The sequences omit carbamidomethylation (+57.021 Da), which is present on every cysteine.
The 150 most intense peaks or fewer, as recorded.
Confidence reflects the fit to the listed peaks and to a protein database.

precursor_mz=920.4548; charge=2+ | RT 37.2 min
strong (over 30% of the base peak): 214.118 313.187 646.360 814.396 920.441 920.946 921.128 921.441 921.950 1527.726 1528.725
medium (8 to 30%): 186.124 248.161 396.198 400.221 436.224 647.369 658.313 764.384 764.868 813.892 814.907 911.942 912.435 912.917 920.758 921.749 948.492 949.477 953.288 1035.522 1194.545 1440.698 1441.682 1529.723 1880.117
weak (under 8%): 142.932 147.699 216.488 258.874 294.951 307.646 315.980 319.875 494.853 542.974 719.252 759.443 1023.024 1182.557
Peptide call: NVVSGGGSFSSSQPIGMTK
Match confidence: near certain, 99%
Theoretical neutral mass: 1838.8833 Da | Precursor mass error: +6.4 ppm | Measured neutral mass: 1838.895 Da | Order taken from the database: N1-V2, G5-S8, S11-Q13, P14-I15, G16-M17, T18-K19
Marked peaks:
  186.124 a2
  214.118 b2
  248.161 y2
  313.187 b3
  400.221 b4
  436.224 y4
  646.360 y6
  647.369 y6 isotope
  658.313 b8
  813.892 y17 2+
  814.396 y17 2+ isotope
  911.942 precursor-NH3 2+
  948.492 y9
  1035.522 y10
  1194.545 b13
  1440.698 y15
  1527.726 y16
  1528.725 y16 isotope
  1529.723 y16 2nd isotope

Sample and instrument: The biological material was derived from Homo sapiens. Acquired with HCD fragmentation.